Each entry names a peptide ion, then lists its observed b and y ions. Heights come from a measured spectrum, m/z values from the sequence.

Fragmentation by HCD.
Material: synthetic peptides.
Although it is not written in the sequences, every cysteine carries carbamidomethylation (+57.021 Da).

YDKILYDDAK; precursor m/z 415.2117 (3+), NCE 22
147.113 90 y1; 218.150 610 y2; 224.606 40 y4 2+; 279.098 120 b2; 306.137 220 y5 2+;
317.184 90 b5 2+; 333.177 170 y3; 407.193 90 b3; 448.204 630 y4; 456.229 30 b7 2+;
483.269 220 y8 2+; 513.743 110 b8 2+; 520.277 420 b4; 540.782 1000 y9 2+; 611.267 930 y5;
633.361 300 b5; 724.351 250 y6; 837.435 160 y7

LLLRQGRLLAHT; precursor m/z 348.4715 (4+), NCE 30
120.066 579 y1; 227.175 132 b2; 257.124 158 y2; 328.162 26 y3; 388.904 658 y10 3+;
419.275 368 b7 2+; 426.598 1000 y11 3+; 448.259 26 y8 2+; 475.817 500 b8 2+; 567.877 79 b10 2+;
639.394 53 y11 2+

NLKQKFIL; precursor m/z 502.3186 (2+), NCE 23
132.102 90 y1; 228.134 260 b2; 245.186 290 y2; 356.229 30 b3; 380.229 110 b6 2+;
388.755 160 y6 2+; 392.254 30 y3; 436.771 1000 b7 2+; 445.297 120 y7 2+; 484.288 80 b4;
520.349 50 y4; 612.383 120 b5; 648.408 190 y5; 759.451 220 b6; 776.503 390 y6;
872.535 50 b7; 889.587 20 y7

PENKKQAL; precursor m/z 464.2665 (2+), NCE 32
132.102 320 y1; 203.139 310 y2; 227.103 850 b2; 299.171 110 b5 2+; 331.198 110 y3;
341.146 230 b3; 351.219 120 y6 2+; 363.201 430 b6 2+; 398.719 1000 b7 2+; 415.740 160 y7 2+;
459.293 390 y4; 469.241 200 b4; 587.388 260 y5; 597.336 170 b5; 701.430 740 y6;
725.394 180 b6; 796.431 130 b7; 830.473 620 y7